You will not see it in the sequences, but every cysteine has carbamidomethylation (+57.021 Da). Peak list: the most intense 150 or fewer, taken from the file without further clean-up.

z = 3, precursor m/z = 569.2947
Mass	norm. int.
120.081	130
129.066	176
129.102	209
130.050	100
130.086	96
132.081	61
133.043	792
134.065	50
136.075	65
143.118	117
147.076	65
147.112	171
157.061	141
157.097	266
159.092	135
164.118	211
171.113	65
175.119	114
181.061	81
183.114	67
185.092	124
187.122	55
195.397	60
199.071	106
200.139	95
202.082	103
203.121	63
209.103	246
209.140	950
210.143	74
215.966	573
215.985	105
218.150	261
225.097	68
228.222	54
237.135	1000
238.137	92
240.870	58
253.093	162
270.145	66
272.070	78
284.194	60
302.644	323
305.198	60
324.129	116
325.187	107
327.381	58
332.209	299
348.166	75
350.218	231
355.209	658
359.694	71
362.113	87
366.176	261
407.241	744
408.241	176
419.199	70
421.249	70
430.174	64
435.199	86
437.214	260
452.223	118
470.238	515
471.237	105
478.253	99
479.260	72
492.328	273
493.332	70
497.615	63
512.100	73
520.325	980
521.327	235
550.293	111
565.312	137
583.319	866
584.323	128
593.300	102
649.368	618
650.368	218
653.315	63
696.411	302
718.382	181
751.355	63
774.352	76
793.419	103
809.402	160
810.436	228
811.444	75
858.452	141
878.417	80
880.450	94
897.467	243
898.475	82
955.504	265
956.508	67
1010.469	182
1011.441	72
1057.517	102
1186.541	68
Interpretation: HVIGIECSNIIDHAK
Confidence: 0.99
PTMs: only the fixed ones; Formula: C73H120N22O23S; Calculated monoisotopic mass: 1704.8617 Da; Cleavages seen: 13 of 14; Species: Echinococcus multilocularis; Order taken from the database: H1-V2
Annotated peaks: 129.102 (y1-H2O); 130.086 (y1-NH3); 133.043 (immonium C(cam)); 143.118 (int IG-CO); 147.112 (y1); 171.113 (int IG); 200.139 (y2-H2O); 202.082 (int SN); 209.103 (int HA); 209.140 (a2); 210.143 (a2 isotope); 218.150 (y2); 225.097 (int DH-CO); 237.135 (b2); 238.137 (b2 isotope); 253.093 (int DH); 324.129 (int DHA); 325.187 (b6^2); 332.209 (b3-H2O); 350.218 (b3); 355.209 (y3); 362.113 (int CSN); 366.176 (int IDH); 407.241 (b4); 408.241 (b4 isotope); 437.214 (int IDHA); 452.223 (y4-H2O); 470.238 (y4); 471.237 (y4 isotope); 479.260 (int IIDH); 492.328 (a5); 493.332 (a5 isotope); 520.325 (b5); 521.327 (b5 isotope); 565.312 (y5-H2O); 583.319 (y5); 584.323 (y5 isotope); 649.368 (b6); 650.368 (b6 isotope); 696.411 (y6); 793.419 (y7-NH3); 809.402 (b7); 810.436 (y7); 811.444 (y7 isotope); 878.417 (b8-H2O); 880.450 (y8-NH3); 897.467 (y8); 898.475 (y8 isotope); 1010.469 (b9); 1057.517 (y9); 1186.541 (y10)

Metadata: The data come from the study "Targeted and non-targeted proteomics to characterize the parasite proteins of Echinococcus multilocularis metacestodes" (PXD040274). The sample was obtained from Echinococcus multilocularis. Recorded for this sample: material: metacestode vesicle tissue; method: nanoLC C18, Q Exactive, data-dependent label-free. The enzyme used for digestion was trypsin. Fragmentation by HCD.